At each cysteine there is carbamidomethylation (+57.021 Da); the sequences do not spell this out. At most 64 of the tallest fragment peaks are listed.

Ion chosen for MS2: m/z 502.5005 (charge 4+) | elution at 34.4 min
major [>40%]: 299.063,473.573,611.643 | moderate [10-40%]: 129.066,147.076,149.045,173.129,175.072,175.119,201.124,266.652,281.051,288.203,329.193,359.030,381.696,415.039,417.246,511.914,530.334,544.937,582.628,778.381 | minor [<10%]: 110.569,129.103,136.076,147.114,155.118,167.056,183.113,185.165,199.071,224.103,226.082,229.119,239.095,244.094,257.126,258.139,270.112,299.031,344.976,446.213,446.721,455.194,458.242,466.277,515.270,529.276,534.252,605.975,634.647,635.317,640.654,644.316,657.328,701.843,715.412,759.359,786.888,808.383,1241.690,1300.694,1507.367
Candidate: SSSLVDIREEETEGGSRR (0.99)
Mods: none | Elemental formula: C79H135N27O34 | Precursor error: +3.2 ppm | Species: Homo sapiens | Order not fixed by the main ion series: I7-E11, T12-E13, G14-R17
Fragment annotation:
* 147.076 = a2
* 173.129 = int(SL-28)
* 175.072 = b2
* 175.119 = y1
* 183.113 = int(SL-18)
* 201.124 = int(SL)
* 229.119 = int(DI)
* 244.094 = b3-18
* 258.139 = y5-17(2+)
* 266.652 = y5(2+)
* 381.696 = y7(2+)
* 473.573 = y12(3+)
* 511.914 = y13(3+)
* 515.270 = y5-17
* 544.937 = y14(3+)
* 582.628 = y15(3+)
* 611.643 = y16(3+)
* 640.654 = y17(3+)
* 644.316 = y6-17
* 808.383 = y14-17(2+)

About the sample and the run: Species: Homo sapiens. Protein cleavage by trypsin. Fragmentation type: HCD.